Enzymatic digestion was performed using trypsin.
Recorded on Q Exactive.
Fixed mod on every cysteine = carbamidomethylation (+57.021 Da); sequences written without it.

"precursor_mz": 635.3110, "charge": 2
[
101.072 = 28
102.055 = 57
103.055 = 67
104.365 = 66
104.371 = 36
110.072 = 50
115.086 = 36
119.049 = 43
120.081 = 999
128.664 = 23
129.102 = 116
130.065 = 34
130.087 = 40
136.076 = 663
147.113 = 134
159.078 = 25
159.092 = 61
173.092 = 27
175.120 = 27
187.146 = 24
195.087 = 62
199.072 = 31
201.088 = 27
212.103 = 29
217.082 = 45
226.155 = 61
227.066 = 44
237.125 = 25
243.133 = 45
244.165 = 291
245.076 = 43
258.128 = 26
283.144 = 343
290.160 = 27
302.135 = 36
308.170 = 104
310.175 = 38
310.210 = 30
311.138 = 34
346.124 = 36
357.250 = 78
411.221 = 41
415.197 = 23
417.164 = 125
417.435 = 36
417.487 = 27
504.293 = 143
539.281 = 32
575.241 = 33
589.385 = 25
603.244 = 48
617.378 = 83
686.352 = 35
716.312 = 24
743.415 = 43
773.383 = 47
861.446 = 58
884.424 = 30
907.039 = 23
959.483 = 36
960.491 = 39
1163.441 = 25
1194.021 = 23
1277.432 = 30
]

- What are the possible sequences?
  - FYDTEAWLPK, 99%

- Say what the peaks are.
  102.06 Imm-E
120.08 Imm-F
129.10 y1-H2O
130.09 y1-NH3
136.08 Imm-Y
147.11 y1
159.09 Imm-W
173.09 EA-CO internal
199.07 DT-H2O internal
201.09 EA internal
217.08 DT internal
226.16 y2-H2O
244.17 y2
283.14 a2
302.14 TEA internal
311.14 b2
346.12 DTE internal
357.25 y3
417.16 DTEA internal
743.42 y6
959.48 y8
960.49 y8 M+1

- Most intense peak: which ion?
  m/z 120.081 is identified as Imm-F, representing the immonium ion of phenylalanine.

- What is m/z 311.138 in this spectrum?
  The peak at m/z 311.138 is b2: the first 2 residues (FY), charge 1+.